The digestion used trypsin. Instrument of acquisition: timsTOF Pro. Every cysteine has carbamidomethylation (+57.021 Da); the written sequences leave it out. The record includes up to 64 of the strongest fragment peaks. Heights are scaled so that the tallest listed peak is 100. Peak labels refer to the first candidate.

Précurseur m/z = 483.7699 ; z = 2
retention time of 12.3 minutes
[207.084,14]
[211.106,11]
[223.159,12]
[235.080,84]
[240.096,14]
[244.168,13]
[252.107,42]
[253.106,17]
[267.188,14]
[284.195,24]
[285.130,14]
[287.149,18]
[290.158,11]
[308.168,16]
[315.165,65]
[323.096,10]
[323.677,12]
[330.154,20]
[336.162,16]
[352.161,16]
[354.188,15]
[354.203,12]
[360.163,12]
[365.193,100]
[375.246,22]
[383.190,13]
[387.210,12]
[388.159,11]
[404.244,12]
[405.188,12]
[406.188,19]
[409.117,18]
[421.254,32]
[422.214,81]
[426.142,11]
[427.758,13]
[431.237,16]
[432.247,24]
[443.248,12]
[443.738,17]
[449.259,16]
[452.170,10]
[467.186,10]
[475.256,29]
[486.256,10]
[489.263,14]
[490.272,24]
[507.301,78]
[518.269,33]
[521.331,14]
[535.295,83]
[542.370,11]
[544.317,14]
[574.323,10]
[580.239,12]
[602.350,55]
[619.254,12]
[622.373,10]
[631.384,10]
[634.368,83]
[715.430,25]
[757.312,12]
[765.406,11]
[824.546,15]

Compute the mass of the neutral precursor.
965.525 Da, calculated as (m/z − 1.00728) × 2.

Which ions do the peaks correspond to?
235.080 (b(2)-NH3), 252.107 (b(2)), 284.195 (internal LGL), 308.168 (internal HLG), 315.165 (y(3)-H2O), 365.193 (b(3)), 405.188 (b(4)-NH3), 421.254 (internal HLGL), 422.214 (b(4)), 432.247 (y(4)), 475.256 (precursor-NH3^2), 507.301 (a(5)), 518.269 (b(5)-NH3), 535.295 (b(5)), 602.350 (y(6)), 634.368 (b(6)), 715.430 (y(7))

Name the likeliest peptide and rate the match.
NHLGLVEGK
Probability: 0.98

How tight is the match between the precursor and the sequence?
Referenced to the computed m/z of 483.7720, the error is -4.3 ppm.

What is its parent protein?
Complement C3 (Q9YIA9, Cyprinus carpio), residues 1571 to 1579.

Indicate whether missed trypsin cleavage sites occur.
No missed cleavages.

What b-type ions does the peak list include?
b2, b3, b4, b5 and b6.